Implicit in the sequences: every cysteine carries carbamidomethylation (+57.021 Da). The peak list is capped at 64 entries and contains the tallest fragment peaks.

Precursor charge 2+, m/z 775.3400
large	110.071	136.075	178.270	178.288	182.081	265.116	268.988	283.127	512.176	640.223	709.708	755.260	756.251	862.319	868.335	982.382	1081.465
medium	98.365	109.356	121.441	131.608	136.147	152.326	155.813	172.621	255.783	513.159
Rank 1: HDSGDQDINVVSTY
Est. probability: 0.99
Modified residues: none | Theoretical neutral mass: 1548.6692 Da | Precursor mass error: -2.4 ppm | Intensity explained: 55% | Bond coverage: 8 of 13 | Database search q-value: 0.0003 | Source protein: 5'-nucleotidase (NT5E, P21589) | Observed mass: 1548.665 Da | Specificity: one end was not made by the enzyme
Fragment annotation:
| m/z | ion |
|---|---|
| 110.07 | immonium H |
| 136.08 | immonium Y |
| 182.08 | y1 |
| 265.12 | y2-H2O |
| 283.13 | y2 |
| 512.18 | b5 |
| 640.22 | b6 |
| 755.26 | b7 |
| 868.34 | b8 |
| 982.38 | b9 |
| 1081.47 | b10 |

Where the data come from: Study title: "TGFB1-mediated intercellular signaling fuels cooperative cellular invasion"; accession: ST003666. Source organism: Homo sapiens. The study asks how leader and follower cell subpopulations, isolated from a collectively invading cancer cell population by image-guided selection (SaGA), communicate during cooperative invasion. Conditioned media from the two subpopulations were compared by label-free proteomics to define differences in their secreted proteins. Recorded for this sample: material: conditioned medium; strain: follower subpopulation. Protease for the digest: trypsin. MS instrument: Thermo Orbitrap Fusion Lumos Tribrid | fragmentation: HCD.